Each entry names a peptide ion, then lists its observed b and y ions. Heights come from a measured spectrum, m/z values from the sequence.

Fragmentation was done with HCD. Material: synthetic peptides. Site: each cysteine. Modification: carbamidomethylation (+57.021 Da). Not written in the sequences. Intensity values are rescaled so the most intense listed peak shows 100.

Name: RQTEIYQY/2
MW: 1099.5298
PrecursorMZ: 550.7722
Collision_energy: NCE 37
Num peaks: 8
182.081 34 y1
285.167 3 b2
310.140 3 y2
386.215 3 b3
515.257 100 b4
628.341 92 b5
791.405 39 b6
919.463 14 b7

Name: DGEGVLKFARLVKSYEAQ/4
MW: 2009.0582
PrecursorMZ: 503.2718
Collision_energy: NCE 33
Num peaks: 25
147.076 100 y1
173.056 27 b2
218.114 29 y2
302.098 14 b3
359.120 17 b4
458.188 10 b5
537.291 7 b10^2
551.323 3 y14^3
570.330 24 y15^3
571.272 3 b6
593.833 3 b11^2
598.325 5 b16^3
613.344 16 y16^3
622.004 16 b17^3
632.351 68 y17^3
643.367 17 b12^2
656.356 23 y11^2
707.414 9 b13^2
720.404 18 y12^2
750.930 5 b14^2
776.946 16 y13^2
826.480 3 y14^2
832.462 3 b15^2
854.991 11 y15^2
896.983 3 b16^2

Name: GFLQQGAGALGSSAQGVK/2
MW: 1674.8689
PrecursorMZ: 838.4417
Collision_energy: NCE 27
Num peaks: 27
147.113 7 y1
205.097 17 b2
246.181 3 y2
303.203 13 y3
318.181 21 b3
431.261 5 y4
446.240 15 b4
502.298 5 y5
574.298 14 b5
589.330 9 y6
615.826 7 y14^2
631.320 4 b6
676.362 11 y7
679.855 10 y15^2
702.357 7 b7
733.384 62 y8
736.397 7 y16^2
759.378 5 b8
830.416 10 b9
846.468 47 y9
917.505 19 y10
943.500 5 b10
974.527 65 y11
1045.564 25 y12
1102.585 100 y13
1230.644 43 y14
1358.702 7 y15